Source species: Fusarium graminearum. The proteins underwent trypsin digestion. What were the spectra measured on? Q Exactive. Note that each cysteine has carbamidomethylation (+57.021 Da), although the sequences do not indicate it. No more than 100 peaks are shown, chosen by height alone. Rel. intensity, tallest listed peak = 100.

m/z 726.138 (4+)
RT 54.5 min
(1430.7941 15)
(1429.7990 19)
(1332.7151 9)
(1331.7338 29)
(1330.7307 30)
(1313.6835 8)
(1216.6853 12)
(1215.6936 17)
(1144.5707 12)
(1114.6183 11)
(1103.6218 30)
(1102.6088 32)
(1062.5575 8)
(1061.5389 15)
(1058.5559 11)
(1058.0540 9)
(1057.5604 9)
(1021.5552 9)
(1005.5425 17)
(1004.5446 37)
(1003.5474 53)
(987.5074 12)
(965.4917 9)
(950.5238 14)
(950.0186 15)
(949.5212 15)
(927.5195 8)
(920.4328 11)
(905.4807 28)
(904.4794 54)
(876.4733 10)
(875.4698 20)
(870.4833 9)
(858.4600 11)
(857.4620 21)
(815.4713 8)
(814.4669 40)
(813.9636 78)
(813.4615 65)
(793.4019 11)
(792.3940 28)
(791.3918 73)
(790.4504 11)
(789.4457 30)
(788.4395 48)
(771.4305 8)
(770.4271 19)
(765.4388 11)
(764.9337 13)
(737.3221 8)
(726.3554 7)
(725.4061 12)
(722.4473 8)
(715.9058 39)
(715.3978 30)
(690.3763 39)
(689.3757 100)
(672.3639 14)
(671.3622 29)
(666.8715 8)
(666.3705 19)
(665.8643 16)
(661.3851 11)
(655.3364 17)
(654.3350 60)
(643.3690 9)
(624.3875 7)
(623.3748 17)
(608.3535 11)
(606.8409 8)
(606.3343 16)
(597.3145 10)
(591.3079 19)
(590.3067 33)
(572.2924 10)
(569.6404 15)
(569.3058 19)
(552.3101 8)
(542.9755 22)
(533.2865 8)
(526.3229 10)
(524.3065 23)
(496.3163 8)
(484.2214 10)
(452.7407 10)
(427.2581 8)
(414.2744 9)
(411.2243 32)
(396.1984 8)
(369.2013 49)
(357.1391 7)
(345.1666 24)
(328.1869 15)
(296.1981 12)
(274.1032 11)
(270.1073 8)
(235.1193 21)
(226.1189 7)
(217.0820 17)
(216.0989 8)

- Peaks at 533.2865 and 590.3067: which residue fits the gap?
  A difference of 57.0202 is observed; it matches glycine (G), residue mass 57.0215.

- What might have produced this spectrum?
  HPQGLGVVSEGTNPVVDIVVIHGLDGHR
Match probability: 0.99

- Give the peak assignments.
  369.20 → y3
484.22 → y4
597.31 → y5
654.34 → y6
791.39 → y7
396.20 → y7++
904.48 → y8
452.74 → y8++
1003.55 → y9
1102.61 → y10
1215.69 → y11
608.35 → y11++
1330.73 → y12
665.86 → y12++
1429.80 → y13
715.40 → y13++
764.93 → y14++
813.46 → y15++
870.48 → y16++
949.52 → y18++
1057.56 → y20++
235.12 → b2
533.29 → b5
590.31 → b6
689.38 → b7
788.44 → b8
875.47 → b9
1061.54 → b11
1313.68 → y12-NH3
345.17 → b3-H2O
572.29 → b6-H2O
671.36 → b7-H2O
770.43 → b8-H2O
857.46 → b9-H2O
987.51 → b10-NH3
1144.57 → b12-H2O
216.10 → internal TN
217.08 → internal SE
226.12 → internal PQ
274.10 → internal SEG
296.20 → internal PVV
328.19 → internal VDI
411.22 → internal PVVD
427.26 → internal VVDI
524.31 → internal PVVDI
623.37 → internal PVVDIV
591.31 → b6 isotope
655.34 → y6 isotope
666.37 → y12++ isotope
666.87 → y12++ 2nd isotope
672.36 → b7-H2O isotope
690.38 → b7 isotope
715.91 → y13++ isotope
765.44 → y14++ isotope
771.43 → b8-H2O isotope
789.45 → b8 isotope
790.45 → b8 2nd isotope
792.39 → y7 isotope
793.40 → y7 2nd isotope
813.96 → y15++ isotope
814.47 → y15++ 2nd isotope
858.46 → b9-H2O isotope
876.47 → b9 isotope
905.48 → y8 isotope
950.02 → y18++ isotope
950.52 → y18++ 2nd isotope
1004.54 → y9 isotope
1005.54 → y9 2nd isotope
1058.05 → y20++ isotope
1058.56 → y20++ 2nd isotope
1103.62 → y10 isotope
1331.73 → y12 isotope
1430.79 → y13 isotope

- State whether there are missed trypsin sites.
  There are none.

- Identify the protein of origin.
  Uncharacterized protein (FUG_LOCUS561011, A0A4E9ELQ2, Gibberella zeae), residues 37 to 64; it is shared, with other genes numbering 1.